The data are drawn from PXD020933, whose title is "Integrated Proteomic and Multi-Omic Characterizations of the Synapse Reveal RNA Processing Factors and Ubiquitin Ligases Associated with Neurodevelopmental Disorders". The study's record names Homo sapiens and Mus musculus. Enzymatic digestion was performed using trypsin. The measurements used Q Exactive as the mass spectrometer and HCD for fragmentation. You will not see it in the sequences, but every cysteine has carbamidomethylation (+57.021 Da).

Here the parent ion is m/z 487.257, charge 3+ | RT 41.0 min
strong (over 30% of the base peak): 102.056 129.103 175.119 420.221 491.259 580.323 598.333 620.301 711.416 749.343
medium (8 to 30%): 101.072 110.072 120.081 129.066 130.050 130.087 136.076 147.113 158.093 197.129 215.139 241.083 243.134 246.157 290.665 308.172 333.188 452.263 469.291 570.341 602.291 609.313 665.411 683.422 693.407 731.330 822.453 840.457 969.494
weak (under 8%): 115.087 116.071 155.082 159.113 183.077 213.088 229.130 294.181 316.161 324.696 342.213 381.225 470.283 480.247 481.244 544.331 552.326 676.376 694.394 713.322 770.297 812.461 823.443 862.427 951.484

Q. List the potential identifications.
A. ELRAQLEEASSAR
Confidence: near certain

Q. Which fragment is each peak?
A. 101.072 -> Q immonium, 102.056 -> a1, 158.093 -> y1-NH3, 175.119 -> y1, 215.139 -> a2, 229.130 -> y2-NH3, 243.134 -> b2, 246.157 -> y2, 290.665 -> b5-H2O(2+), 316.161 -> y3-NH3, 333.188 -> y3, 381.225 -> b3-H2O, 420.221 -> y4, 452.263 -> b4-H2O, 469.291 -> int. LRAQ, 491.259 -> y5, 570.341 -> a5, 580.323 -> b5-H2O, 598.333 -> b5, 602.291 -> y6-H2O, 609.313 -> y11(2+), 620.301 -> y6, 683.422 -> a6, 693.407 -> b6-H2O, 694.394 -> b6-NH3, 711.416 -> b6, 731.330 -> y7-H2O, 749.343 -> y7, 812.461 -> a7, 822.453 -> b7-H2O, 840.457 -> b7, 862.427 -> y8, 951.484 -> b8-H2O, 969.494 -> b8

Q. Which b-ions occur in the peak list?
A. b2, b5, b6, b7 and b8.

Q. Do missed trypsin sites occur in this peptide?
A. The count is 1, after R3.